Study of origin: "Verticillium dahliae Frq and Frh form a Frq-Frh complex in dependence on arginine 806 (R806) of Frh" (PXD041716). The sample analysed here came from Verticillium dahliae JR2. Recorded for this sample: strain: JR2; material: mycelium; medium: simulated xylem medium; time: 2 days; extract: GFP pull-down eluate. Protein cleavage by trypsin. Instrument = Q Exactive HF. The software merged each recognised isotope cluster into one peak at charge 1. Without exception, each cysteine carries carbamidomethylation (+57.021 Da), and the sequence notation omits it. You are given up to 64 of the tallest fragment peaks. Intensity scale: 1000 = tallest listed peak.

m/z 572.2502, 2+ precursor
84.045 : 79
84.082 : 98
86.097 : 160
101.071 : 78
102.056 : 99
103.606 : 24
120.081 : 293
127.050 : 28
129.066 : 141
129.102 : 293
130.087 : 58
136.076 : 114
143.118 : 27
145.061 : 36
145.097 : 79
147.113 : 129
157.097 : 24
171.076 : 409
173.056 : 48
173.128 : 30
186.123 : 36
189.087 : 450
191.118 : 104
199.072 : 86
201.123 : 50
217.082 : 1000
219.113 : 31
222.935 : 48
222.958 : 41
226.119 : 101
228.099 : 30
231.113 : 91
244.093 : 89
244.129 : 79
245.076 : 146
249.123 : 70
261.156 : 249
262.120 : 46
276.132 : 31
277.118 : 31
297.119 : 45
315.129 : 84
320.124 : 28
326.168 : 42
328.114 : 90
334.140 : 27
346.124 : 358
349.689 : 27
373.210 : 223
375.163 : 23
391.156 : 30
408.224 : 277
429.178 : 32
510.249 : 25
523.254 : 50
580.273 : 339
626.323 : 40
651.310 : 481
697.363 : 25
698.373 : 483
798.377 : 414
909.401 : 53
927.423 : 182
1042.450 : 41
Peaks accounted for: 217.08 is b2, 651.31 is y6, 189.09 is a2, 798.38 is y7, 346.12 is b3, 580.27 is y5, 129.10 is y1-H2O, 120.08 is immonium F, 408.22 is y3, 261.16 is y2, 927.42 is y8, 245.08 is internal DE, 129.07 is internal AG, 147.11 is y1, 191.12 is internal FA-CO, 102.06 is immonium E, 84.08 is immonium K-NH3, 328.11 is b3-H2O, 244.09 is internal AGD, 199.07 is b2-H2O, 84.05 is immonium E-H2O, 244.13 is y2-NH3, 101.07 is internal AG-CO, 249.12 is internal EF-CO, 130.09 is y1-NH3, 523.25 is y4, 173.06 is internal GD, 262.12 is internal FN, 1042.45 is y9, 145.06 is internal GD-CO, 219.11 is internal FA, 277.12 is internal EF, 320.12 is internal GDF
Peptide call: TDEFAGDFNK
Probability correct: 99%
Chemical formula: C50H70N12O19
Cleavages seen: 9 of 9
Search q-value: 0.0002
Specificity: one end was not made by the enzyme
Order not fixed by the main ion series: none